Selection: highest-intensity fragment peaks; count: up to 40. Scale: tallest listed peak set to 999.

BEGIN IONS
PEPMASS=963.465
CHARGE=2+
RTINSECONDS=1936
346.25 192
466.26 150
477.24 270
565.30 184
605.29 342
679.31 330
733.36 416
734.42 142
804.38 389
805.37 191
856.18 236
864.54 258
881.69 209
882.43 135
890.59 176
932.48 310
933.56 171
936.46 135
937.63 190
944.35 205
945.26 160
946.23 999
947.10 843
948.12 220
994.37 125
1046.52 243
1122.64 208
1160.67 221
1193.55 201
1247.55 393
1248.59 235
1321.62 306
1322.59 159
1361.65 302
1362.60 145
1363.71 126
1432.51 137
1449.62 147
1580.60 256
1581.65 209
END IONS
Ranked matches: not identified
Precursor neutral mass: 1924.915 Da

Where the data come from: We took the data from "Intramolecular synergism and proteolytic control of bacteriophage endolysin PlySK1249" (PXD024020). Organisms in this study: Streptococcus agalactiae FSL S3-026 and Streptococcus dysgalactiae subsp. equisimilis SK1249. The study examines how the multidomain architecture of the Streptococcus dysgalactiae phage endolysin PlySK1249 (amidase, LysM binding and CHAP endopeptidase domains) contributes to lysis and how host cell wall proteases cleave it. LC-MS/MS was used for three purposes: peptidoglycan digests from the full enzyme and truncated constructs, gel bands of proteolysed endolysin, and size-exclusion fractions of a cell wall protein extract, to identify the proteases. Peptidoglycan digests were filtered (5 kDa) and C18-desalted; gel bands and FASP-digested fractions were trypsin-digested. Nano-LC C18 reversed phase, data-dependent HCD on Q Exactive Plus or Orbitrap Fusion. The protease used was trypsin. Fragment tolerance: 0.5 m/z.